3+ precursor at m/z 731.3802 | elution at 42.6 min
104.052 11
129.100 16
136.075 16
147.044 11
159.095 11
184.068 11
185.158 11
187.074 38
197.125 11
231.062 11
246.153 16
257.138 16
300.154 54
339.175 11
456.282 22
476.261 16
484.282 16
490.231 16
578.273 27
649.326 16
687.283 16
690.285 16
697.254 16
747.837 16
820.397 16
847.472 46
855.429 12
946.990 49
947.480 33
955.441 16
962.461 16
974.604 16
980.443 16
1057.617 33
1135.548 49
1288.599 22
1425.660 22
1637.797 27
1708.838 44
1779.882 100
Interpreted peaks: y2 = 246.153 | y4 = 490.231 | y11 = 1288.599 | y12 = 1425.660 | y14 = 1637.797 | y15 = 1708.838 | y16 = 1779.882 | y17++ = 946.990 | b2 = 187.074 | b3 = 300.154 | b5 = 484.282 | a5 = 456.282
Hits:
  GELLAALVHFGHDITQDEAR, 0.90
Modified residues: none; Formula: C96H150N28O31; Calculated mass: 2191.1022 Da; Mass error: +7.6 ppm; Source protein: Aminopeptidase (CEY00_Acc11390, A0A2R6R269); Location: 669-688; Protein's organism: Actinidia chinensis; Precursor neutral mass: 2191.119 Da; Order not fixed by the main ion series: G1-E2, L7-V8, F10-Q16, D17-E18, A19-R20

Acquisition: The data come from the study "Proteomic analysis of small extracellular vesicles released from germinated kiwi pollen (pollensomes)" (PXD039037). The sample was obtained from Actinidia chinensis. Extracellular vesicles (pollensomes) were isolated from the medium of kiwi pollen germinated in vitro and profiled by proteomics. The aim was to characterise the vesicle proteome and its markers such as ALIX homolog. Sample conditions: material: extracellular vesicles from pollen; treatment: germinated pollen; medium: germination medium (10% sucrose, boric acid, calcium nitrate). The proteins had been digested by trypsin. Analysis was carried out on TripleTOF 6600.